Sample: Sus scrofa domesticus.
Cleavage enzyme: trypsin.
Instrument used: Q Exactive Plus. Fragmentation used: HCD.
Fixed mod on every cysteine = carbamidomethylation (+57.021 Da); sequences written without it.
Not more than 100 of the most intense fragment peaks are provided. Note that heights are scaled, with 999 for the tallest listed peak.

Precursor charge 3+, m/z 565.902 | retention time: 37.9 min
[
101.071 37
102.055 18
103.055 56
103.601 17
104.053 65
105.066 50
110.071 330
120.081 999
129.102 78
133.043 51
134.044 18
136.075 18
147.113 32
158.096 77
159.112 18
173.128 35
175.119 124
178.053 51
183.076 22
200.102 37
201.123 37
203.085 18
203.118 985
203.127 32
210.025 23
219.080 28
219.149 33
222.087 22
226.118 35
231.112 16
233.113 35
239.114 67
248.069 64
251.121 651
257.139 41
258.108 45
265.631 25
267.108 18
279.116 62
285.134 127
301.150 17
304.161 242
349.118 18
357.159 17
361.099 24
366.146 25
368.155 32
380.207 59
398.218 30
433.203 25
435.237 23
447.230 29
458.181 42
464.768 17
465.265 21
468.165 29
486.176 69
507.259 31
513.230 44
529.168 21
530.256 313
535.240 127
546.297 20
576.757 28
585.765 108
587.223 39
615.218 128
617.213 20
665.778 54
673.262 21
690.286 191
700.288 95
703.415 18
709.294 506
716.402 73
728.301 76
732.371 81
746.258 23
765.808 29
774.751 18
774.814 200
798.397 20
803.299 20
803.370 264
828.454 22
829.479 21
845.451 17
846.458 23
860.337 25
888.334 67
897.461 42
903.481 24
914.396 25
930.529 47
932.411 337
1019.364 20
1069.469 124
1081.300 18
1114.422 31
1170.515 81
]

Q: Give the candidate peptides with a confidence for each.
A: FMSCTHELCPEER
Estimated probability: 99%

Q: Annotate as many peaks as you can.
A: y1 = 175.119; y2 = 304.161; y3 = 433.203; y4 = 530.256; y4++ = 265.631; y5 = 690.286; y6 = 803.370; y7 = 932.411; y8 = 1069.469; y8++ = 535.240; y9 = 1170.515; y9++ = 585.765; y10++ = 665.778; y11++ = 709.294; y12++ = 774.814; b2 = 279.116; b3 = 366.146; y4-NH3 = 513.230; y5-NH3 = 673.262; y7-H2O = 914.396; y9-H2O++ = 576.757; y11-H2O++ = 700.288; y12-H2O++ = 765.808; a2 = 251.121; MS internal = 219.080; TH internal = 239.114; SC internal = 248.069; HE internal = 267.108; SCT internal = 349.118; THE internal = 368.155; SCTH internal = 486.176; imm E = 102.055; imm M = 104.053; imm H = 110.071; imm F = 120.081; imm C(cam) = 133.043

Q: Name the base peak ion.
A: m/z 120.081 represents imm F, namely the immonium ion of phenylalanine.

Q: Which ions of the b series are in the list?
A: b2 and b3.

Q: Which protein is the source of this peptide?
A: Nck-associated protein 1 (NCKAP1, A0A8D1MVJ5), residues 576 to 588.